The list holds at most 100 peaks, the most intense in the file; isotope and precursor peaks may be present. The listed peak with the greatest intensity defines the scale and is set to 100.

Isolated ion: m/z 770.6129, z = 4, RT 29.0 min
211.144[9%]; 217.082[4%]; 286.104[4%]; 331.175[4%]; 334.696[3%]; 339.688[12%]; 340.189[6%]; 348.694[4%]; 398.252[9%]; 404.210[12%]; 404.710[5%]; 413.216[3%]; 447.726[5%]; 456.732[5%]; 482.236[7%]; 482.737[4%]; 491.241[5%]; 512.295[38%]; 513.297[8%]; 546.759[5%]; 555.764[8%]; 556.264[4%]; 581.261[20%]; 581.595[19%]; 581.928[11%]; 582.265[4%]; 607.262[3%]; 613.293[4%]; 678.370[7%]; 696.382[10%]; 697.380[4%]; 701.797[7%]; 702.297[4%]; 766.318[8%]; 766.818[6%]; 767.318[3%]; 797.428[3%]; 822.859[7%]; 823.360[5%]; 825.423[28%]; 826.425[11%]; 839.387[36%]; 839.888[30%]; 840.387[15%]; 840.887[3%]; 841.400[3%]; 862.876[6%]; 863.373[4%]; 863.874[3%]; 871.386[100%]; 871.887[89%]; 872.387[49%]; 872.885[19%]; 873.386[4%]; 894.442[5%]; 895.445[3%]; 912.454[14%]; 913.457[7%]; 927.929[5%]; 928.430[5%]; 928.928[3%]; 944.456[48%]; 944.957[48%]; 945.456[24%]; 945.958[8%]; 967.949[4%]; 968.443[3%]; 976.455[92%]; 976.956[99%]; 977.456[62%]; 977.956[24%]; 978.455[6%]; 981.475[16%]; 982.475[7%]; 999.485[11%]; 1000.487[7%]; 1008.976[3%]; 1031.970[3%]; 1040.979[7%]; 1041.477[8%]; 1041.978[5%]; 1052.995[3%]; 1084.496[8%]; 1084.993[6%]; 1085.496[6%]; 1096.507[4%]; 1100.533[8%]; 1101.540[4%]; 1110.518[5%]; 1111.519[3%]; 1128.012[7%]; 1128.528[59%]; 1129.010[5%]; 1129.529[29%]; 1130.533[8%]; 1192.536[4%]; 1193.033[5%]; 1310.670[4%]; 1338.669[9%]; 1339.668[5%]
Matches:
  RLQNPSESSEPIPLESREEYMNGM[Oxidation]NR, probability 0.95
PTMs: oxidation on M24 | Error: +2.9 ppm | Matched intensity: 96% | Backbone bonds with an ion: 13 of 25 | Measured neutral mass: 3078.422 Da | Order not shown by the fragments: R1-Q3, P5-S6, S16-M21, N22-R26
Ions assigned:
211.14	internal-PI
217.08	internal-SE
339.69	b6-H2O(2+)
340.19	internal-EPI
348.69	b6(2+)
398.25	b3
404.21	b7-H2O(2+)
404.71	b7-H2O(2+)+i
413.22	b7(2+)
447.73	b8-H2O(2+)
456.73	b8(2+)
491.24	b9-H2O(2+)
512.30	b4
513.30	b4+i
555.76	b10-H2O(2+)
556.26	b10-H2O(2+)+i
581.26	y14(3+)
581.60	y14(3+)+i
581.93	y14(3+)+2i
582.27	y14(3+)+3i
607.26	y5
613.29	b11(2+)
678.37	b6-H2O
696.38	b6
697.38	b6+i
701.80	y11(2+)
702.30	y11(2+)+i
766.32	y12(2+)
766.82	y12(2+)+i
767.32	y12(2+)+2i
797.43	a7
822.86	y13(2+)
823.36	y13(2+)+i
825.42	b7
826.43	b7+i
839.39	y14-CH4SO(2+)
839.89	y14-CH4SO(2+)+i
840.39	y14-CH4SO(2+)+2i
840.89	y14-CH4SO(2+)+3i
862.88	y14-NH3(2+)
863.37	y14-NH3(2+)+i
863.87	y14-NH3(2+)+2i
871.39	y14(2+)
871.89	y14(2+)+i
872.39	y14(2+)+2i
872.89	y14(2+)+3i
894.44	b8-H2O
895.45	b8-H2O+i
912.45	b8
913.46	b8+i
927.93	y15(2+)
928.43	y15(2+)+i
928.93	y15(2+)+2i
944.46	y16-CH4SO(2+)
944.96	y16-CH4SO(2+)+i
945.46	y16-CH4SO(2+)+2i
945.96	y16-CH4SO(2+)+3i
967.95	y16-NH3(2+)
968.44	y16-NH3(2+)+i
976.46	y16(2+)
976.96	y16(2+)+i
977.46	y16(2+)+2i
977.96	y16(2+)+3i
981.48	b9-H2O
982.48	b9-H2O+i
999.49	b9
1000.49	b9+i
1008.98	y17-CH4SO(2+)
1031.97	y17-H2O(2+)
1040.98	y17(2+)
1041.48	y17(2+)+i
1041.98	y17(2+)+2i
1084.50	y18(2+)
1084.99	y18(2+)+i
1085.50	y18(2+)+2i
1100.53	a10
1101.54	a10+i
1110.52	b10-H2O
1111.52	b10-H2O+i
1128.01	y19(2+)
1128.53	b10
1129.53	b10+i
1130.53	b10+2i
1192.54	y20(2+)
1193.03	y20(2+)+i
1310.67	a12
1338.67	b12
1339.67	b12+i

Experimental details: The sample comes from Homo sapiens. The sample: material: breast milk. Dissociation method: HCD.